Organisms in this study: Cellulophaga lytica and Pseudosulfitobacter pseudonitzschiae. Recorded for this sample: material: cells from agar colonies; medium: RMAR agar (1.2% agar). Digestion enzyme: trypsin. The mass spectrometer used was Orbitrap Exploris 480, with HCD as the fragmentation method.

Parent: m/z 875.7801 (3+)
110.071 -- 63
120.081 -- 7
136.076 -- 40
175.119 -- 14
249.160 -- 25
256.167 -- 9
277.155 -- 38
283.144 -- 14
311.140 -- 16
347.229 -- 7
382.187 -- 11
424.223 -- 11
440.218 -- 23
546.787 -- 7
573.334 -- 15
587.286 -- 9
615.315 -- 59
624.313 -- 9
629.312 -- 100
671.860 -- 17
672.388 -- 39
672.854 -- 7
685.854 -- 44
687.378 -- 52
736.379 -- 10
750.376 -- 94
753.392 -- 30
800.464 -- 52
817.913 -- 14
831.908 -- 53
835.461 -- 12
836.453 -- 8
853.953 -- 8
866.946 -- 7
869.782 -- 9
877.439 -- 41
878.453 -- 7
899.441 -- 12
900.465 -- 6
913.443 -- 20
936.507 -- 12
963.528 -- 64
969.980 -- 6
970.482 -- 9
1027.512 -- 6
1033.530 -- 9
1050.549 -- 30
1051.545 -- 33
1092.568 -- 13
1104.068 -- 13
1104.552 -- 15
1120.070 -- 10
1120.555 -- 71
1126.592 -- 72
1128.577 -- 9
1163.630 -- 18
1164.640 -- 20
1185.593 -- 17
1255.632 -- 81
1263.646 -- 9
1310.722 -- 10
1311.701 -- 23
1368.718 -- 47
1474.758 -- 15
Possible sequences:
* VGVYWRDPFHLEYYINGELVR	firm, 99%
Monoisotopic mass: 2624.3176 Da | Error: +0.3 ppm | Share of listed intensity explained: 69% | Backbone bonds with an ion: 12 of 20 | Protein's organism: Cellulophaga lytica | Order not fixed by the main ion series: G2-V3, W5-F9, G17-V20
Ion assignments: {"Imm-H": 110.07, "Imm-F": 120.08, "Imm-Y": 136.08, "y1": 175.12, "internal-YI-28": 249.16, "b3": 256.17, "internal-YI": 277.16, "internal-PFH": 382.19, "internal-YYI": 440.22, "y5": 573.33, "internal-PFHLE": 624.31, "b10^2+": 629.31, "b11^2+": 685.85, "y6": 687.38, "b12^2+": 750.38, "y12^2+": 753.39, "y7": 800.46, "y13-18^2+": 817.91, "b13^2+": 831.91, "y14-17^2+": 866.95, "precursor-18^3+": 869.78, "b14^2+": 913.44, "y8": 963.53, "b15^2+": 969.98, "b15^2+ 13C": 970.48, "a9": 1092.57, "y17^2+": 1104.07, "b9": 1120.56, "y9": 1126.59, "y18^2+": 1185.59, "y10": 1255.63, "y20^2+": 1263.65, "y11": 1368.72}